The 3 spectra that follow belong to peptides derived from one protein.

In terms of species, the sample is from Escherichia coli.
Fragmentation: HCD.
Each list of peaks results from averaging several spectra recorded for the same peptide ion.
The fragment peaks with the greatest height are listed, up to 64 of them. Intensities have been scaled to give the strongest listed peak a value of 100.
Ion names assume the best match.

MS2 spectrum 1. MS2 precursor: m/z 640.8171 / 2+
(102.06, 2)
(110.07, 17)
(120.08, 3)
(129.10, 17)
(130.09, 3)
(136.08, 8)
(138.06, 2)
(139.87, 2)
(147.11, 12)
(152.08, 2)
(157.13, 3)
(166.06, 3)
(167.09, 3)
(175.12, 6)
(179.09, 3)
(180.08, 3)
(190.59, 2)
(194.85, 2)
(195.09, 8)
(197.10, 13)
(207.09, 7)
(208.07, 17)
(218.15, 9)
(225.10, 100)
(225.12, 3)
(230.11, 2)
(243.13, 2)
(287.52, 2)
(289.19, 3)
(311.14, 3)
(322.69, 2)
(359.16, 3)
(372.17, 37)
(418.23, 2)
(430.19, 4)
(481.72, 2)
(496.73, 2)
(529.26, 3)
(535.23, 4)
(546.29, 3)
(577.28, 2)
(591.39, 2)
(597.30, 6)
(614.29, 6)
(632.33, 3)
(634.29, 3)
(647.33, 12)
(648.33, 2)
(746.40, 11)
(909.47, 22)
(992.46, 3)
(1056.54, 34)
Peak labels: 147.11 y1 +K, 218.15 y2 +A, 289.19 y3 +A, 418.23 y4 +E, 546.29 y5 +Q, 647.33 y6 +T, 746.40 y7 +V, 909.47 y8 +Y, 1056.54 y9 +F, 597.30 y10++ +H, 225.10 b2 +SH, 372.17 b3 +F, 535.23 b4 +Y, 634.29 b5 +V, 496.73 b8++ +TQE, 129.10 y1-H2O, 130.09 y1-NH3, 529.26 y5-NH3, 207.09 b2-H2O, 197.10 a2, 230.11 internal TQ, 311.14 internal FY, 359.16 internal TQE, 430.19 internal TQEA, 102.06 imm E, 110.07 imm H, 120.08 imm F, 136.08 imm Y, 648.33 y6 M+1
Putative peptide: SHFYVTQEAAK (99%)

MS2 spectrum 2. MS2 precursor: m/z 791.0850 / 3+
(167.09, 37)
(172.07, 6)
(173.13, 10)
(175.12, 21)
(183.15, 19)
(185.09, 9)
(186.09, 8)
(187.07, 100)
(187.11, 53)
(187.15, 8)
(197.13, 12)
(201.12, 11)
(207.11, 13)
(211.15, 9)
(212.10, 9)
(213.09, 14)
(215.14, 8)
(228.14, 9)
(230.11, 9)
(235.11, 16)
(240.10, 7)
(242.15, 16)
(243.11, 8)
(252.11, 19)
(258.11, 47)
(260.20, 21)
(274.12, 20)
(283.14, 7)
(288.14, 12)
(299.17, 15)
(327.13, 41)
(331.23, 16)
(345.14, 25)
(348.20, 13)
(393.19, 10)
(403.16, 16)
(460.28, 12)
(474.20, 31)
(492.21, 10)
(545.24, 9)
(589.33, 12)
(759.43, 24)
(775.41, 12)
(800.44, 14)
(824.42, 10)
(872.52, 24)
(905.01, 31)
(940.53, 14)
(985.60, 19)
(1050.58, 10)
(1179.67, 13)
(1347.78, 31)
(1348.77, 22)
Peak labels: 260.20 y2 +LK, 331.23 y3 +A, 460.28 y4 +E, 589.33 y5 +E, 759.43 y7 +GI, 872.52 y8 +I, 985.60 y9 +L, 1179.67 y10 +H(cam), 1347.78 y12 +PA, 905.01 y16++, 940.53 y17++ +A, 187.07 b2 +DA, 258.11 b3 +A, 345.14 b4 +S, 492.21 b5 +F, 240.10 b3-H2O, 327.13 b4-H2O, 474.20 b5-H2O, 545.24 b6-H2O, 230.11 a3, 183.15 internal PL-CO, 207.11 internal SF-CO, 211.15 internal PL, 212.10 internal NP, 235.11 internal SF, 252.11 internal HN, 283.14 internal NPA, 348.20 internal PLH, 1348.77 y12 M+1
Putative peptide: DAASFAPLHNPAH(cam)LIGIEEALK (95%)

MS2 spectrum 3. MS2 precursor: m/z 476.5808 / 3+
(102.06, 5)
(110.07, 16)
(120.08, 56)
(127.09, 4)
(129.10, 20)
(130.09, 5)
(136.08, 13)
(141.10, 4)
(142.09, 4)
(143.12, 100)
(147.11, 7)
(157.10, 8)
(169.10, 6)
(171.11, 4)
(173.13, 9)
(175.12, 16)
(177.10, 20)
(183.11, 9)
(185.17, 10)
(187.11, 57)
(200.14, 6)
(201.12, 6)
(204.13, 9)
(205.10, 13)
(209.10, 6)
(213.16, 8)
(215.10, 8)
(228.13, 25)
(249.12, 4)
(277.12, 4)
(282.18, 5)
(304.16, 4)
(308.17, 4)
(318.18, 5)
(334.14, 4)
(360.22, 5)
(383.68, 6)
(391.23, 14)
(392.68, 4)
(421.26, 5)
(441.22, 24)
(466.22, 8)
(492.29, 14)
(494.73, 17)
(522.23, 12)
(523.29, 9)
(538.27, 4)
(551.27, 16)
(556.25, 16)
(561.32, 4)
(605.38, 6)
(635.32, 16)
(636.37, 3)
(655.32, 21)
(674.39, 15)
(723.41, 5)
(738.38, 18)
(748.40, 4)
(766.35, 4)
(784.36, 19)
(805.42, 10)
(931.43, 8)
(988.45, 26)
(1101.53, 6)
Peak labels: 175.12 y1 +R, 304.16 y2 +E, 441.22 y3 +H, 556.25 y4 +D, 655.32 y5 +V, 784.36 y6 +E, 392.68 y6++, 931.43 y7 +F, 466.22 y7++, 988.45 y8 +G, 494.73 y8++, 1101.53 y9 +L, 551.27 y9++, 171.11 b1 +(cam)-L, 228.13 b2 +G, 766.35 y6-H2O, 383.68 y6-H2O++, 143.12 a1, 200.14 a2, 129.10 internal GV-CO, 157.10 internal GV, 177.10 internal GF-CO, 185.17 internal VL-CO, 187.11 internal VD-CO, 205.10 internal GF, 213.16 internal VL, 215.10 internal VD, 249.12 internal FE-CO, 277.12 internal FE, 318.18 internal LGF, 334.14 internal GFE, 102.06 imm E, 110.07 imm H, 120.08 imm F
Putative peptide: (cam)-LGVLGFEVDHER (99%)

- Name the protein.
  Acetate kinase (ackA, P0A6A3).

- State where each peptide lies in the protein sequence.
  DAASFAPLHNPAHLIGIEEALK (115-136), SHFYVTQEAAK (185-195), LGVLGFEVDHER (349-360).

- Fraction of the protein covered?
  In residues: 45 of 400, or 11%.